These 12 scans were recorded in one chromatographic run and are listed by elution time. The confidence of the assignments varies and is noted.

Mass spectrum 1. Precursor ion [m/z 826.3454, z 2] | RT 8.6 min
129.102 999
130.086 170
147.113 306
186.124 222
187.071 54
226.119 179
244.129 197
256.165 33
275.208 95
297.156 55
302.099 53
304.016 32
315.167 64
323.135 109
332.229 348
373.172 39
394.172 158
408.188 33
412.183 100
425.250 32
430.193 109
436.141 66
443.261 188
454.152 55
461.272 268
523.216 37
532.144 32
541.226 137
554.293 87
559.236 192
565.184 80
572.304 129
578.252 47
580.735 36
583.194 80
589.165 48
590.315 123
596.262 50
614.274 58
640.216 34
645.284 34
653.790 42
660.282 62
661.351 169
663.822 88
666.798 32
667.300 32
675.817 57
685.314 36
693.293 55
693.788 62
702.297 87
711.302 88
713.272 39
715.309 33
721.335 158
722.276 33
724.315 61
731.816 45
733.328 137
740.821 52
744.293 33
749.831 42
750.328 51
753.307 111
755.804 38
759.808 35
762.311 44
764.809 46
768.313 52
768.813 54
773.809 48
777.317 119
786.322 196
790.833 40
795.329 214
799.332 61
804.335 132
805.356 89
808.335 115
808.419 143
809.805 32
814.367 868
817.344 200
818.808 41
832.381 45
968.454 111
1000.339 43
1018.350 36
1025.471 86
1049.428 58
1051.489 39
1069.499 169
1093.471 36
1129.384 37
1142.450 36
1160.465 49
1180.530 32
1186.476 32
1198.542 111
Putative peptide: no confident match

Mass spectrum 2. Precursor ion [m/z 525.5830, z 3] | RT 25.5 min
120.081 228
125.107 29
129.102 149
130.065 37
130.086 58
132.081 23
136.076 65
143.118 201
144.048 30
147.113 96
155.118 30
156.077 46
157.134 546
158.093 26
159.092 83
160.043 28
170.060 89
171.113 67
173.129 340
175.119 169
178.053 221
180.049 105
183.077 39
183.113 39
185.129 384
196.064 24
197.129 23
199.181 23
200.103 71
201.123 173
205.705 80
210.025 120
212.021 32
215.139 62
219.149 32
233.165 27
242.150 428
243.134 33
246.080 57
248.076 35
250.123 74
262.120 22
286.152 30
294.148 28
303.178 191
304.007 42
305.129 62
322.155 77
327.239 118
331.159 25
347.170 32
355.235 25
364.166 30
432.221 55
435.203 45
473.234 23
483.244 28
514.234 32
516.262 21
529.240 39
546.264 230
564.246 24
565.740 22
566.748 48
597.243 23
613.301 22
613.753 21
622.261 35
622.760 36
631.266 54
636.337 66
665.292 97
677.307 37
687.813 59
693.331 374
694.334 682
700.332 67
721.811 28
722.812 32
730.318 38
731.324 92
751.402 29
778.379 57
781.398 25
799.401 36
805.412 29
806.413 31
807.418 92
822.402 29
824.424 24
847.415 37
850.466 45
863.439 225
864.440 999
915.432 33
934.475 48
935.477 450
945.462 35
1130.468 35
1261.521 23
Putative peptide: LSLENCHLTEANCK
ID confidence: probable, 90%
Calculated monoisotopic mass: 1573.7229 Da | Error: +2.7 ppm | Intensity explained: 16% | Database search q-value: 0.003 | Source protein: NACHT, LRR and PYD domains-containing protein 2 (NLRP2, Q9NX02)
Fragment ions: 129.102 y(1)-H2O+; 130.086 y(1)-NH3+; 147.113 y(1)+; 173.129 a(2)+; 183.113 b(2)-H2O+; 201.123 b(2)+; 250.123 y(2)+; 364.166 y(3)+; 435.203 y(4)+; 564.246 y(5)+; 566.748 y(10)++; 622.261 y(11)-H2O++; 622.760 y(11)-NH3++; 631.266 y(11)++; 665.292 y(6)+; 687.813 y(12)++; 722.812 y(13)-NH3++; 731.324 y(13)++; 778.379 y(7)+; 915.432 y(8)+; 1261.521 y(11)+

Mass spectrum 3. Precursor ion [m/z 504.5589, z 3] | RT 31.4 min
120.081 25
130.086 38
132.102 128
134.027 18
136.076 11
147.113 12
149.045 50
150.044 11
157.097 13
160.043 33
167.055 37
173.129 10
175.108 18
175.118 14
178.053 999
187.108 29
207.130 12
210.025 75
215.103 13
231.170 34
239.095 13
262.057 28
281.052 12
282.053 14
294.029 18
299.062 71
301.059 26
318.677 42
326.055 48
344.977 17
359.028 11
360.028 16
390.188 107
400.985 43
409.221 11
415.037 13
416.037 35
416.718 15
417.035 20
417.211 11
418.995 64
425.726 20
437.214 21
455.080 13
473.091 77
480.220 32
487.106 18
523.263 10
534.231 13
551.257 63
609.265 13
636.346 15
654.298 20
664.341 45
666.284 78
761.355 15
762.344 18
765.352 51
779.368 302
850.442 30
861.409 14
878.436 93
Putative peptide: QSLEC[+57.0215]NLDQEM[+15.9949]K at M+1
ID confidence: uncertain, 55%
Fragment ions: 130.086 y(1)-NH3+; 147.113 y(1)+; 390.188 y(6)++; 534.231 y(4)-NH3+; 551.257 y(4)+; 666.284 y(5)+; 761.355 y(6)-H2O+; 762.344 y(6)-NH3+; 779.368 y(6)+

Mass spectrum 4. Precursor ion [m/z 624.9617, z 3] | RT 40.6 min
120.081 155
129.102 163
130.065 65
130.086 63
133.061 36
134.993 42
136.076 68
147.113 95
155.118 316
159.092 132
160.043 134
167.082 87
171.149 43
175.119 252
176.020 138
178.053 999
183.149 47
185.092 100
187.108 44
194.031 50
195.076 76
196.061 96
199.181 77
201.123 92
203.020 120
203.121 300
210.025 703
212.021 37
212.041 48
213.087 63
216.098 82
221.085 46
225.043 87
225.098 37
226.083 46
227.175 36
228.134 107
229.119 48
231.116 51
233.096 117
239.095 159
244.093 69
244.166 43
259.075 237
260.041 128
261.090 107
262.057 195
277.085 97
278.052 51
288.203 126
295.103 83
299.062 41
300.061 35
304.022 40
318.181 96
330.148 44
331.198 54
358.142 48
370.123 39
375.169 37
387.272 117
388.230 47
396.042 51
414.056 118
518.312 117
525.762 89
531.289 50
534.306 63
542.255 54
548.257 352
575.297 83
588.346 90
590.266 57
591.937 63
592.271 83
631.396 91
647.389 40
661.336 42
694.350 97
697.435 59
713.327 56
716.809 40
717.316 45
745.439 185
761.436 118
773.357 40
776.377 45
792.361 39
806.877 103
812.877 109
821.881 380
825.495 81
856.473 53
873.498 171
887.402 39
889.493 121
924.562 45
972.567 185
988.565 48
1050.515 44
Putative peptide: VMPIC[+57.0215]LPSKDYAEVGR with a calcium ion in place of two protons (+37.947 Da) (unlocalised)
ID confidence: uncertain, 40%
Fragment ions: 136.076 immonium Y; 175.119 y(1)+; 203.121 a(2)+; 231.116 b(2)+; 531.289 y(5)+; 548.257 y(14)+++; 590.266 b(10)++; 591.937 y(15)+++; 592.271 y(15)+++ M+1; 694.350 y(6)+; 716.809 y(12)++; 717.316 y(12)++ M+1; 773.357 y(13)++; 812.877 y(14)-H2O++; 821.881 y(14)++; 887.402 y(15)++

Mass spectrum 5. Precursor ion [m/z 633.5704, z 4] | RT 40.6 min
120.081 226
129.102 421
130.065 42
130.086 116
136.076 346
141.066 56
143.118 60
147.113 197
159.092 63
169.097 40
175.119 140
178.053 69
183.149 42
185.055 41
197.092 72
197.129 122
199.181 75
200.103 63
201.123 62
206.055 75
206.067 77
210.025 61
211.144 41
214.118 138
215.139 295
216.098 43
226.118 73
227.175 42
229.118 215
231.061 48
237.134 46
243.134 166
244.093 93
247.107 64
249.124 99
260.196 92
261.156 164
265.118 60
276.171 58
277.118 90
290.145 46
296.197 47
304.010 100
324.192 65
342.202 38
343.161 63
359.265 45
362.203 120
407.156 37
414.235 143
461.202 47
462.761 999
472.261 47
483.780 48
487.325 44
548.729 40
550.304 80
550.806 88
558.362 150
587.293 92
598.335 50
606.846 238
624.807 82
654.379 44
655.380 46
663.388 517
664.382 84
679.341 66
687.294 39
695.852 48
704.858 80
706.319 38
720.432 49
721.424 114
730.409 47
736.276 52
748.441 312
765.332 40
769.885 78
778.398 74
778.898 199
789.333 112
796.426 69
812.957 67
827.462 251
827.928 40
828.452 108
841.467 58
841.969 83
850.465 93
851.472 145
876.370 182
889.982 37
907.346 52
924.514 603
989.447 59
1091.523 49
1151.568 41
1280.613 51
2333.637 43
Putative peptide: VNEYDDNGEGIILFRPSHLTNK
ID confidence: secure, 99%
Calculated monoisotopic mass: 2530.2452 Da | Error: +2.9 ppm | Intensity explained: 34% | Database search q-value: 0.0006 | Source protein: Protein disulfide-isomerase A3 (PDIA3, P30101) | Specificity: one end was not made by the enzyme
Fragment ions: 120.081 immonium F; 129.102 y(1)-H2O+; 130.086 y(1)-NH3+; 136.076 immonium Y; 147.113 y(1)+; 197.092 b(2)-NH3+; 214.118 b(2)+; 244.093 int GEG; 261.156 y(2)+; 343.161 b(3)+; 362.203 y(3)+; 407.156 int NEY; 487.325 int IILF; 550.304 y(9)++; 550.806 y(9)++ M+1; 598.335 y(10)-NH3++; 606.846 y(10)++; 654.379 y(11)-H2O++; 663.388 y(11)++; 736.276 b(6)+; 748.441 y(13)++; 796.426 y(7)+; 812.957 y(14)++; 841.467 y(15)++; 841.969 y(15)++ M+1; 889.982 y(16)-NH3++; 907.346 b(8)+

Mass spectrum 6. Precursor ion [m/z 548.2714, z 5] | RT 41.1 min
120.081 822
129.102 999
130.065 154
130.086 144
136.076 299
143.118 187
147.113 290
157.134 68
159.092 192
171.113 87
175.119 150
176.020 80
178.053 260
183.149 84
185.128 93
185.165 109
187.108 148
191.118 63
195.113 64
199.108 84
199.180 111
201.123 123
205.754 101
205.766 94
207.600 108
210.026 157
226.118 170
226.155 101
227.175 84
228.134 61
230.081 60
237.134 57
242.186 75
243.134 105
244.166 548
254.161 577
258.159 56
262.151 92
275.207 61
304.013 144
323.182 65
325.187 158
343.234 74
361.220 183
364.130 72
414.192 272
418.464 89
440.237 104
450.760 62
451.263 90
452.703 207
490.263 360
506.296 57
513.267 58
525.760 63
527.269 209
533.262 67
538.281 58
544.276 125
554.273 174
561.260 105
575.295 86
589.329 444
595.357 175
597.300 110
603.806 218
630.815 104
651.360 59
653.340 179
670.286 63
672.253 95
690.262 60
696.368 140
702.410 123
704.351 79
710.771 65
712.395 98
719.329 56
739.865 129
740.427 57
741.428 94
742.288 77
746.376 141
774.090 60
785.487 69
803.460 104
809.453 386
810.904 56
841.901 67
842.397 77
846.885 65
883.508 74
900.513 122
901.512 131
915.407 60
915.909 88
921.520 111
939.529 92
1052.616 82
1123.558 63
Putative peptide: LVRPEVDVM[+15.9949]CTAFHDNEETFLKK
ID confidence: secure, 99%
Calculated monoisotopic mass: 2736.3251 Da | Error: -1.6 ppm | Intensity explained: 27% | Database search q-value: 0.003 | Source protein: Albumin (ALB, P02768)
Fragment ions: 120.081 immonium F; 129.102 y(1)-H2O+; 130.086 y(1)-NH3+; 147.113 y(1)+; 185.165 a(2)+; 275.207 y(2)+; 527.269 y(13)+++; 595.357 b(5)+; 630.815 y(10)++; 704.351 y(11)++; 739.865 y(12)++; 809.453 b(7)+; 841.901 y(14)++; 842.397 y(21)+++; 915.407 y(15)++; 915.909 y(15)++ M+1; 1123.558 y(9)+

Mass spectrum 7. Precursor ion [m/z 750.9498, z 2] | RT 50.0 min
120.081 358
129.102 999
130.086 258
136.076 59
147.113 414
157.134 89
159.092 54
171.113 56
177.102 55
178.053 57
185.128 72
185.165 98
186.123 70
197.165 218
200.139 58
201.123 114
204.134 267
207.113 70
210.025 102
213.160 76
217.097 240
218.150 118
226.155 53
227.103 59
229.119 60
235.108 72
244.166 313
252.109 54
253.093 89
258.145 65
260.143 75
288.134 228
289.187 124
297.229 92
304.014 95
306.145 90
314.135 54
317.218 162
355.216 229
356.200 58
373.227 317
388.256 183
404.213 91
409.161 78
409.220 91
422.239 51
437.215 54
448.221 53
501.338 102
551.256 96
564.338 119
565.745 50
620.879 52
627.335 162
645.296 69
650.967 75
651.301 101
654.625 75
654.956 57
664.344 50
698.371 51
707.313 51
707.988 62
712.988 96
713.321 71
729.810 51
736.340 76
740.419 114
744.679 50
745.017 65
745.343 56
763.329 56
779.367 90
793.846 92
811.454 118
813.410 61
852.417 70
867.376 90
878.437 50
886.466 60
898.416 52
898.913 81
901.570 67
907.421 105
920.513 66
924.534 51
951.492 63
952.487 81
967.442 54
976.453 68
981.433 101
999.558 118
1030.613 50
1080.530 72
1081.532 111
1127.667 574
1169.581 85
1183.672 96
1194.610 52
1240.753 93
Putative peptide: KMLPESSLLIALGK at M+1
ID confidence: secure, 99%
Calculated monoisotopic mass: 1498.8793 Da | Intensity explained: 41% | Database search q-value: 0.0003 | Source protein: NACHT, LRR and PYD domains-containing protein 9 (NLRP9, Q7RTR0)
Fragment ions: 129.102 y(1)-H2O+; 130.086 y(1)-NH3+; 147.113 y(1)+; 186.123 y(2)-H2O+; 204.134 y(2)+; 260.143 b(2)+; 314.135 int PES; 317.218 y(3)+; 355.216 b(3)-H2O+; 356.200 b(3)-NH3+; 373.227 b(3)+; 388.256 y(4)+; 501.338 y(5)+; 564.338 y(11)++; 620.879 y(12)++; 627.335 int PESSLL; 886.466 b(8)+; 901.570 y(9)+; 999.558 b(9)+; 1030.613 y(10)+; 1127.667 y(11)+; 1183.672 b(11)+; 1240.753 y(12)+

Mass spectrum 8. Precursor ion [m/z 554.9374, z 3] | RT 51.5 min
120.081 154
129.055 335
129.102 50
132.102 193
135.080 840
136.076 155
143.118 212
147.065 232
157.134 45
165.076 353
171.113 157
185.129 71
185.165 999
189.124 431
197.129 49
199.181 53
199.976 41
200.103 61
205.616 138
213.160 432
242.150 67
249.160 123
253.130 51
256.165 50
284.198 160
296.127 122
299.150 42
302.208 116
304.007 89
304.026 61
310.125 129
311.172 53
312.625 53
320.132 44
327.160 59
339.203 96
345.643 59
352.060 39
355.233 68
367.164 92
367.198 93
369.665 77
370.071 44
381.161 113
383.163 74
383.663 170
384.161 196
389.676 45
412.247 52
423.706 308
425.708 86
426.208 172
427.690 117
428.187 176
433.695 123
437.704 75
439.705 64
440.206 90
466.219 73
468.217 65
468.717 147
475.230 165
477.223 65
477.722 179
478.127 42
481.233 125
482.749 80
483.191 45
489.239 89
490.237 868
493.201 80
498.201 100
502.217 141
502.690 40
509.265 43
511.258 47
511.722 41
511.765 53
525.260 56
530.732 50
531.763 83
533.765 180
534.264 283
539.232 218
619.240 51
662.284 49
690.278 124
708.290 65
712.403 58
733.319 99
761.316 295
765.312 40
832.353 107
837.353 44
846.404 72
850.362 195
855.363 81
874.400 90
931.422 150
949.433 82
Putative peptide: unassigned

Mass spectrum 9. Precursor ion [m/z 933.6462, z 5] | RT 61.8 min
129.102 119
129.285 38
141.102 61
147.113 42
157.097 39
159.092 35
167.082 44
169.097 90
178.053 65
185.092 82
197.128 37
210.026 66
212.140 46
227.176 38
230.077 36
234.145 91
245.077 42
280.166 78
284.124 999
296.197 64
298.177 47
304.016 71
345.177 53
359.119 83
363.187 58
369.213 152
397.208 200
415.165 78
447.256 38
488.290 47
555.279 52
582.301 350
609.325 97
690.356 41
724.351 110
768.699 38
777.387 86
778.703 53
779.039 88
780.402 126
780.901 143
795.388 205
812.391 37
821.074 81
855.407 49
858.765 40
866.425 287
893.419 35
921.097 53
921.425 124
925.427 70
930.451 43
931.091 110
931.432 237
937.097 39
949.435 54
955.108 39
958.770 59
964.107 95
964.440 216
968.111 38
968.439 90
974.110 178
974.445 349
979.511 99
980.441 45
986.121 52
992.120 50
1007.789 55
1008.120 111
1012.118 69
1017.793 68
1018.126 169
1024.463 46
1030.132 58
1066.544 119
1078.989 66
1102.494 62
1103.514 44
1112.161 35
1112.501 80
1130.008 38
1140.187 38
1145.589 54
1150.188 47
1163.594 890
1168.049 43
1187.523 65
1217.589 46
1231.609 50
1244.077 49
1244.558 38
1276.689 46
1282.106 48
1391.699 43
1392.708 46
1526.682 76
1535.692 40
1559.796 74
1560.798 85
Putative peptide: LK[+162.0528]EC[+57.0215]C[+57.0215]EKPLLEKSHC[+57.0215]IAEVENDEMPADLPSLAADFVESK
ID confidence: outside chance, 30%
Fragment ions: 129.102 y(1)-H2O+; 147.113 y(1)+; 234.145 y(2)+; 280.166 int LPS-H2O; 284.124 int PAD; 298.177 int LPS; 345.177 y(3)-H2O+; 359.119 int END; 363.187 y(3)+; 369.213 int PSLA; 397.208 int PADL; 415.165 int MPAD; 555.279 int PSLAAD; 582.301 y(11)++; 609.325 y(5)+; 724.351 y(6)+; 780.402 y(15)++; 780.901 y(15)++ M+1; 795.388 y(7)+; 866.425 y(8)+; 979.511 y(9)+; 992.120 b(23)+++; 1066.544 y(10)+; 1145.589 y(11)-H2O+; 1163.594 y(11)+; 1276.689 y(12)+; 1391.699 y(13)+; 1392.708 y(13)+ M+1; 1559.796 y(15)+; 1560.798 y(15)+ M+1

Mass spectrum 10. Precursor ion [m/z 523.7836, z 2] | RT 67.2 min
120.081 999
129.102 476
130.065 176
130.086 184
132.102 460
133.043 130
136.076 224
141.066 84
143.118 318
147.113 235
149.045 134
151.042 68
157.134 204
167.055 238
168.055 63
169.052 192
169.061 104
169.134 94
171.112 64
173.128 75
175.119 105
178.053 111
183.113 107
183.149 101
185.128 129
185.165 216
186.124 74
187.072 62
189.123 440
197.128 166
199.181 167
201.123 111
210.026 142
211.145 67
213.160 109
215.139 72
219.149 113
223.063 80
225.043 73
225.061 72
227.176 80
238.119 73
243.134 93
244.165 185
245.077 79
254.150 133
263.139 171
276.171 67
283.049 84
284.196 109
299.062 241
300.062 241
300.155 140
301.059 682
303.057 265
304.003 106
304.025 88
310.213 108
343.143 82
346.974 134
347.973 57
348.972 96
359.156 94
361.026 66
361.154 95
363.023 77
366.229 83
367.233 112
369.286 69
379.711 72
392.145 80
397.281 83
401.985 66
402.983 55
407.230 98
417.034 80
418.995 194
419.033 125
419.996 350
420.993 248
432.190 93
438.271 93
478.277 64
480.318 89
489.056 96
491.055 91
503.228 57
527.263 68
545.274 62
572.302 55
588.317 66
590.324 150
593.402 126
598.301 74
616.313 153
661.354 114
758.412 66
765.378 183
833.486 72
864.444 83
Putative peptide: ALC[+57.0215]SLAIEGL
ID confidence: probable, 90%
Calculated monoisotopic mass: 1045.5478 Da | Error: +4.6 ppm | Intensity explained: 15% | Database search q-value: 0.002 | Source protein: NACHT, LRR and PYD domains-containing protein 13 (NLRP13, Q86W25) | Specificity: one end was not made by the enzyme
Fragment ions: 132.102 y(1)+; 133.043 immonium C(cam); 157.134 a(2)+; 171.112 y(2)-H2O+; 185.128 b(2)+; 189.123 y(2)+; 300.155 y(3)-H2O+; 432.190 b(4)+; 527.263 b(5)-H2O+; 545.274 b(5)+; 588.317 a(6)+; 598.301 b(6)-H2O+; 616.313 b(6)+

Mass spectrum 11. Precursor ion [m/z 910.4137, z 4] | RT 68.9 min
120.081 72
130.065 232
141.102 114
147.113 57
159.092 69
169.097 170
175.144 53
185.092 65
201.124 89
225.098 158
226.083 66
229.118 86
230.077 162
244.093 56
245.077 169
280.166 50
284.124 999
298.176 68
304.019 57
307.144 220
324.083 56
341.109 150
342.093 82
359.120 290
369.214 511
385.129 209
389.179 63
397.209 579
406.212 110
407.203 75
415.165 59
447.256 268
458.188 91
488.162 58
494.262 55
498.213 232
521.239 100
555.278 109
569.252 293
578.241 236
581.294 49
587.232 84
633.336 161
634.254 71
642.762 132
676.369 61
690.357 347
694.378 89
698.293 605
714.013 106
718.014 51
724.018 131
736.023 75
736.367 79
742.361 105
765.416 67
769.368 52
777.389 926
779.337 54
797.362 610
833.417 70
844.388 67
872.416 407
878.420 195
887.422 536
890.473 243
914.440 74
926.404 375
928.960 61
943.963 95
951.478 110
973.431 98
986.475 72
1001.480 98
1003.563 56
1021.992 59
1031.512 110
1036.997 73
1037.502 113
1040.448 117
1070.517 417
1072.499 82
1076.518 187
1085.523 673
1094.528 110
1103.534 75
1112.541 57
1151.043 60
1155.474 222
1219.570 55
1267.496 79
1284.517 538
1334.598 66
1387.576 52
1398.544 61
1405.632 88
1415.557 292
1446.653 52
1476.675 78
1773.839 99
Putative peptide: SHC[+57.0215]IAEVENDEMPADLPSLAADFVESK[+162.0528]DVC[+57.0215]K
ID confidence: favoured, 70%
Fragment ions: 120.081 immonium F; 147.113 y(1)+; 225.098 b(2)+; 280.166 int LPS-H2O; 284.124 int PAD; 298.176 int LPS; 307.144 y(2)+; 341.109 int END-H2O; 359.120 int END; 369.214 int PSLA; 385.129 b(3)+; 397.209 int PADL; 406.212 y(3)+; 415.165 int MPAD; 458.188 int VEND; 488.162 int ENDE; 494.262 int PADLP; 498.213 b(4)+; 521.239 y(4)+; 555.278 int PSLAAD; 569.252 b(5)+; 578.241 b(10)++; 581.294 int PADLPS; 634.254 b(11)-NH3++; 642.762 b(11)++; 698.293 b(6)+; 769.368 a(7)+; 797.362 b(7)+; 914.440 y(15)++; 926.404 b(8)+; 1040.448 b(9)+; 1103.534 y(19)-H2O++; 1112.541 y(19)++; 1155.474 b(10)+; 1267.496 b(11)-NH3+; 1284.517 b(11)+; 1415.557 b(12)+

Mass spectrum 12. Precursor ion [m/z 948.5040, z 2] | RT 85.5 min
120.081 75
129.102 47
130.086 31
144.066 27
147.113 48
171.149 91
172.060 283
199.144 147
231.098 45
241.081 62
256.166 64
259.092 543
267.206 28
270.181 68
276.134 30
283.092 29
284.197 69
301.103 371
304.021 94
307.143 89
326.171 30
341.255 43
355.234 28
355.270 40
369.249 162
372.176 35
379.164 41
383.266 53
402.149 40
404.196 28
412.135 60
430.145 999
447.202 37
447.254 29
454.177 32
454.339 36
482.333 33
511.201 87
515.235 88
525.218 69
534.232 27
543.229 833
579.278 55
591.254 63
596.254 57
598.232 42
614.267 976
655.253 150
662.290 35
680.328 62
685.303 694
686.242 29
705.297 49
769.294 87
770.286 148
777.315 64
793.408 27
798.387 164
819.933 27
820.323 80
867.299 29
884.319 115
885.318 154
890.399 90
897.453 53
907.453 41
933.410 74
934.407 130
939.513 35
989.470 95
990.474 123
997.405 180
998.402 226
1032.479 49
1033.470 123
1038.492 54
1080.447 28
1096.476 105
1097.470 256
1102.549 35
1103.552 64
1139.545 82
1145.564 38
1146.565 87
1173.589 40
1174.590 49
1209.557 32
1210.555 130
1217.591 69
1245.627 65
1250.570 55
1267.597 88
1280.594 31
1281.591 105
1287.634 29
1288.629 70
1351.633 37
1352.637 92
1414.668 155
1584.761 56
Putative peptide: VVLGIFQTMNLTSLCEK
ID confidence: probable, 90%
Calculated monoisotopic mass: 1894.9896 Da | Error: +2.0 ppm | Intensity explained: 13% | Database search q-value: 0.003 | Source protein: NACHT, LRR and PYD domains-containing protein 13 (NLRP13, Q86W25)
Fragment ions: 120.081 immonium F; 129.102 y(1)-H2O+; 130.086 y(1)-NH3+; 147.113 y(1)+; 171.149 a(2)+; 199.144 b(2)+; 341.255 a(4)+; 369.249 b(4)+; 379.164 y(3)+; 454.339 a(5)+; 482.333 b(5)+; 579.278 y(5)+; 680.328 y(6)+; 793.408 y(7)+; 907.453 y(8)+; 1038.492 y(9)+; 1139.545 y(10)+; 1250.570 y(11)-NH3+; 1267.597 y(11)+; 1414.668 y(12)+; 1584.761 y(14)+

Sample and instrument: The sample analysed here came from Homo sapiens. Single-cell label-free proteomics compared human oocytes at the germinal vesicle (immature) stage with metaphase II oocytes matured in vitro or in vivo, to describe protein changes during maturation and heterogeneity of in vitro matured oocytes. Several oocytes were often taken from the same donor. Single oocytes lysed in RapiGest, reduced with DTT, alkylated with iodoacetamide, digested with trypsin, desalted on StageTips; label-free LC-MS/MS on a Q Exactive HF. The protease here was trypsin. Acquisition details: instrument Q Exactive HF, fragmentation HCD.